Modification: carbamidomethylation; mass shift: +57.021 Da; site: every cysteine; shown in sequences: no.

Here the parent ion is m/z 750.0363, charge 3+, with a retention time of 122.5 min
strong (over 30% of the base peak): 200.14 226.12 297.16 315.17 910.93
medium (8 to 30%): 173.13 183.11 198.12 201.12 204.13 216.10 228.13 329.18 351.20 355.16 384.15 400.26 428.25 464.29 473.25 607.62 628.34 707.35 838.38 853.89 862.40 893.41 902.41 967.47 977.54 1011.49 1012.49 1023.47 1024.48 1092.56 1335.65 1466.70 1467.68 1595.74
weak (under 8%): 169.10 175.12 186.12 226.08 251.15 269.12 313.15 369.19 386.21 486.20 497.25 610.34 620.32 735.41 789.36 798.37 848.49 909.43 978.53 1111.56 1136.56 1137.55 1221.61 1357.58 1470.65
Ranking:
- VTNLPQEMNEDELRDLFGK - firm
Mods: none; Chemical formula: C96H154N26O34S; Calculated mass: 2247.0841 Da; Mass error: +1.3 ppm; Protein: Eukaryotic translation initiation factor 3 subunit G (eif-3.G, Q19706); Observed mass: 2247.087 Da
Assignments: 173.13: a2 | 183.11: b2-H2O | 186.12: y2-H2O | 198.12: internal-PQ-CO | 200.14: internal-NL-CO | 201.12: b2 | 204.13: y2 | 216.10: internal-TN | 226.12: internal-PQ | 228.13: internal-NL | 297.16: b3-H2O | 315.17: b3 | 329.18: internal-TNL | 351.20: y3 | 355.16: internal-PQE | 400.26: a4 | 428.25: b4 | 464.29: y4 | 486.20: internal-PQEM | 735.41: y6 | 789.36: y13-H2O++ | 798.37: y13++ | 848.49: y7 | 853.89: y14-NH3++ | 862.40: y14++ | 902.41: y15-NH3++ | 910.93: y15++ | 967.47: y16++ | 977.54: y8 | 1024.48: y17++ | 1092.56: y9 | 1221.61: y10 | 1335.65: y11 | 1466.70: y12 | 1595.74: y13
Probable second peptide in the scan: HLYTLPGNDVINAMSFSPNR, charge 3, m/z 749.37; its peaks: 175.12: y1 | 251.15: b2 | 386.21: y3 | 473.25: y4 | 620.32: y5 | 628.34: b5 | 707.35: y6 | 838.38: y7 | 909.43: y8 | 1011.49: b9 | 1023.47: y9

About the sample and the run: The sample was prepared from Caenorhabditis elegans. The digesting enzyme was trypsin. Instrument: Q Exactive HF; fragmentation: HCD.